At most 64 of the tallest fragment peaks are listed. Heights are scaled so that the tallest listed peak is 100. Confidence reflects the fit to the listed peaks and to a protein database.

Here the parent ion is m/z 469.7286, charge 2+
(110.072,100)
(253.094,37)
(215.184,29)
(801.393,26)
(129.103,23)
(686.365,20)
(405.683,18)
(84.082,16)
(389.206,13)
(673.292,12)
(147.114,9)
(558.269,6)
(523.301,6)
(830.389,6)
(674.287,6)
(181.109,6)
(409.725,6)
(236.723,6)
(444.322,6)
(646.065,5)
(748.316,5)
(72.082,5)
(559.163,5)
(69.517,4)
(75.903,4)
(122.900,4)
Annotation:
147.114 → y1 +K
523.301 → y4 +YGR
686.365 → y5 +Y
801.393 → y6 +D
253.094 → b2 +HD
129.103 → y1-H2O
84.082 → imm. K-NH3
110.072 → imm. H
Match: HDYYGRK
Match confidence: secure, 98%
Mods: none; Monoisotopic mass: 937.4406 Da; Intensity explained: 62%; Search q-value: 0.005

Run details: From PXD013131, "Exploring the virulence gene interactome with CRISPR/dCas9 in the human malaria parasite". The sample is from Plasmodium falciparum 3D7. Proteins were proteolysed with trypsin. The mass spectrometer used was Q Exactive HF-X, with HCD as the fragmentation method.